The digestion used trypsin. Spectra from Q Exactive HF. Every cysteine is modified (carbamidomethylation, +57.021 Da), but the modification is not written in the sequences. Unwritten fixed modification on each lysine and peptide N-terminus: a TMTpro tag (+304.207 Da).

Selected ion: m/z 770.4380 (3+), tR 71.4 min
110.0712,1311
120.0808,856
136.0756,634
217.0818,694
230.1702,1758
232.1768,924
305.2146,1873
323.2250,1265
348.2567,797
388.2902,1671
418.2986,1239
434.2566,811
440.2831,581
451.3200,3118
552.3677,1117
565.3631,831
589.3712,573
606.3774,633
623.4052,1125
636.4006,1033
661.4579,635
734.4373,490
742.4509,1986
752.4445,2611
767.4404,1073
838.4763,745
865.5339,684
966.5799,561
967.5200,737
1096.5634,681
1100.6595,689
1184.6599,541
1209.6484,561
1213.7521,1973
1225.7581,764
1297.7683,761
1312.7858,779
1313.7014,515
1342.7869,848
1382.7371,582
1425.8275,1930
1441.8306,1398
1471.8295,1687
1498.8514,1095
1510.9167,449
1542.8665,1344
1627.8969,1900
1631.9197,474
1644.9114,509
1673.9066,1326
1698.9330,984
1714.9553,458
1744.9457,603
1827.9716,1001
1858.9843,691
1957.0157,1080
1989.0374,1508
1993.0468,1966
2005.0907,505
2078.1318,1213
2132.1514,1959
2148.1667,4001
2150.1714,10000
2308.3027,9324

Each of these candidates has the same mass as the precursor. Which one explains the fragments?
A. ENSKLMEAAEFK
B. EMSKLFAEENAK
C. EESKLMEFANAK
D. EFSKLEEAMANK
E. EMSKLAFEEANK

D fits best.

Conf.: firm, 99%
Marked peaks:
mz,ion
451.3200,y1
565.3631,y2
636.4006,y3
767.4404,y4
838.4763,y5
967.5200,y6
1096.5634,y7
1209.6484,y8
434.2566,b1
1100.6595,b4
1213.7521,b5
1342.7869,b6
1471.8295,b7
1542.8665,b8
1673.9066,b9
1744.9457,b10
1858.9843,b11
120.0808,imm. F
305.2146,cleaved tag